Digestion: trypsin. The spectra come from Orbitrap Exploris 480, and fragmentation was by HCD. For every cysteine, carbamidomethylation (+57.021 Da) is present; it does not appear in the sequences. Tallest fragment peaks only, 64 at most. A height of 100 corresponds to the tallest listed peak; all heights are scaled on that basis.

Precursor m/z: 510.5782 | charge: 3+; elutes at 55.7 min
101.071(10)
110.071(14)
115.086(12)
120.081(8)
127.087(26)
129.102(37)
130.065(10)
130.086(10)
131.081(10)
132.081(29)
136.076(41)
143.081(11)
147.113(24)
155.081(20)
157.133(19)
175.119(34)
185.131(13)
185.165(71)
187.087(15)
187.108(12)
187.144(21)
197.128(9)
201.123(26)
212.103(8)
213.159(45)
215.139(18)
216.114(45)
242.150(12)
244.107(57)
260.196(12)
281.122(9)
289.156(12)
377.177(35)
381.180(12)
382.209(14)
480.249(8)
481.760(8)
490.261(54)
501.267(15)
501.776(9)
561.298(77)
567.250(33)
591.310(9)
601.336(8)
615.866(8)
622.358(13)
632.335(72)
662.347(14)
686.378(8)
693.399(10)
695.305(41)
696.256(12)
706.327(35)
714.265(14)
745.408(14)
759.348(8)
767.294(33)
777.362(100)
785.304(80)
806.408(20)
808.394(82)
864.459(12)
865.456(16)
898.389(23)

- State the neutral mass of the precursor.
  M = (m/z − 1.00728) × 3 = 1528.713 Da.

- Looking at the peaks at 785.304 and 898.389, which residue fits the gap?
  The interval measures 113.085 and matches leucine or isoleucine (L/I), residue mass 113.084.

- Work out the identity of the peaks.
  175.119 [y1+ +R], 377.177 [y3+ +SD], 490.261 [y4+ +I], 561.298 [y5+ +A], 632.335 [y6+ +A], 714.265 [b7+], 785.304 [b8+ +A], 898.389 [b9+ +L], 706.327 [y14-NH3++], 155.081 [b2-H2O+], 696.256 [b7-H2O+], 767.294 [b8-H2O+], 110.071 [imm H]

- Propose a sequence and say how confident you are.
  TAHDSDSALAAISDR
Chance of being right: 99%

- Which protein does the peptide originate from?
  C4-dicarboxylate transport transcriptional regulatory protein DctD (ntrX, Q1MGZ3, Rhizobium johnstonii), residues 31 to 45; number of other genes with the same peptide: 11.

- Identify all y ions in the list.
  y1, y3, y4, y5 and y6.

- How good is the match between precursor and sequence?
  The expected m/z is 510.5779, making the error +0.7 ppm.

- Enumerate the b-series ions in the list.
  b7, b8 and b9.